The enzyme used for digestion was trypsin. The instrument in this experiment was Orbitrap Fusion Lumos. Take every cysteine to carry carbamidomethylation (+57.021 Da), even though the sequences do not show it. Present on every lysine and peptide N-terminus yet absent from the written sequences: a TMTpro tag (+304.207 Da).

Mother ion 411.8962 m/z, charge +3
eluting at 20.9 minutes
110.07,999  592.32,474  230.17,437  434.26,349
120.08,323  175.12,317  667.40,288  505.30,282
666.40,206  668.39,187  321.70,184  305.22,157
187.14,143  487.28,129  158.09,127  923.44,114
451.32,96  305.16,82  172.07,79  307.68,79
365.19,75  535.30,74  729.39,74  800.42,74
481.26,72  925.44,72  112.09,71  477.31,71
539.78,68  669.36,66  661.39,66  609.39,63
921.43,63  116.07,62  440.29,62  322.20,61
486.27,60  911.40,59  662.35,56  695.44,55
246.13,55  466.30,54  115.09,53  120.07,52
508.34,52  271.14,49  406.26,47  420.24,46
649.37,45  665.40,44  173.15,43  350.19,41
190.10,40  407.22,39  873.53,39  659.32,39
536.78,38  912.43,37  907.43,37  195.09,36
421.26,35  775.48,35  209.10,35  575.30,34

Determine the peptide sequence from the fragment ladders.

Since the precursor at m/z 411.8962 has charge 3+, its neutral mass is 1232.667 Da.

y ladder, starting at 19.018 for water plus a proton, read from the C-terminus:
y1 175.12: +156.10 = R
y3 421.26: +246.14 = possibly F + V
y4 535.30: +114.04 = N
y5 592.32: +57.02 = G
y6 729.39: +137.07 = H
y7 800.42: +71.03 = A
MH+ exceeds the last y ion by 433.25, corresponding to E with the terminal +304.21

b series read N-terminus first; origin at a proton (1.007):
b1 434.26: +433.25 = E with the terminal +304.21
b2 505.30: +71.04 = A

These steps get as far as EAHGN[gap 246.14]R, leaving the gaps open.

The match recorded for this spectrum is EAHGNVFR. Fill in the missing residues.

The gap of 246.14 is VF, calculated 246.137.
Total: 1232.659 Da calculated, 1232.667 Da from the precursor.

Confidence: 99%
Peaks accounted for: immonium H = 110.07 | immonium R-NH3 = 112.09 | immonium F = 120.08 | y1-NH3 = 158.09 | int(GN) = 172.07 | y1 = 175.12 | int(HG) = 195.09 | int(AH) = 209.10 | int(GNV) = 271.14 | y2-NH3 = 305.16 | intact tag = 305.22 | b4++ = 350.19 | y6++ = 365.19 | a1 = 406.26 | b5++ = 407.22 | y3 = 421.26 | b1 = 434.26 | a2 = 477.31 | b2 = 505.30 | y4 = 535.30 | y5-NH3 = 575.30 | y5 = 592.32 | y6 = 729.39 | y7 = 800.42